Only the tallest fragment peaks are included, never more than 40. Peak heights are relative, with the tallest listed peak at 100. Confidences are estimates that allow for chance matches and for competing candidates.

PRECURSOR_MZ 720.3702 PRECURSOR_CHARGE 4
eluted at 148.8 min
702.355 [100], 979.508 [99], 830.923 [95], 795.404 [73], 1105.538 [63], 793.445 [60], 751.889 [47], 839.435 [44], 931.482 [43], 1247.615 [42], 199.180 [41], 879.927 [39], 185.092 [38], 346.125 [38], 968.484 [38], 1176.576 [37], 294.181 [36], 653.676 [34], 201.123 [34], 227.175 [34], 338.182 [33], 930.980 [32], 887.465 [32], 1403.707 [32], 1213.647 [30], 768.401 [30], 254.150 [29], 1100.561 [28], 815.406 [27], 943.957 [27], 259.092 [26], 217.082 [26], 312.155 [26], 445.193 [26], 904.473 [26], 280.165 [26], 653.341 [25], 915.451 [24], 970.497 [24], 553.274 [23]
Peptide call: LSEEVYSLPSIASVGVAAHEAGHALQDK (confidence 99%)
Theoretical neutral mass: 2877.4509 Da
Mass error: +0.3 ppm
Cleavages seen: 14 of 27
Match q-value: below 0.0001
Protein's organism: Chlorobaculum tepidum
Precursor neutral mass: 2877.452 Da
Peak assignments: y7 768.401; y8 839.435; y9 968.484; y10^2 553.274; y11 1176.576; y12 1247.615; y14 1403.707; y14^2 702.355; y15^2 751.889; y16^2 795.404; y17^2 830.923; y18^2 887.465; y19^2 930.980; y20^2 979.508; y20^3 653.341; b2 201.123; b10 1105.538; y20-H2O^2 970.497; b3-H2O 312.155; internal PS 185.092; internal SE 217.082; internal EE 259.092; internal SEE 346.125; internal SEEV 445.193; y20^3 isotope 653.676; y19^2 isotope 931.482

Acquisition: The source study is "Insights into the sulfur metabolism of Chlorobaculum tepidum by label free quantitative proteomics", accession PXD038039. Material from Chlorobaculum tepidum TLS was analysed. The sample: material: whole cell lysate; time: 20 hours post incubation. Digest: trypsin. Fragmented using HCD.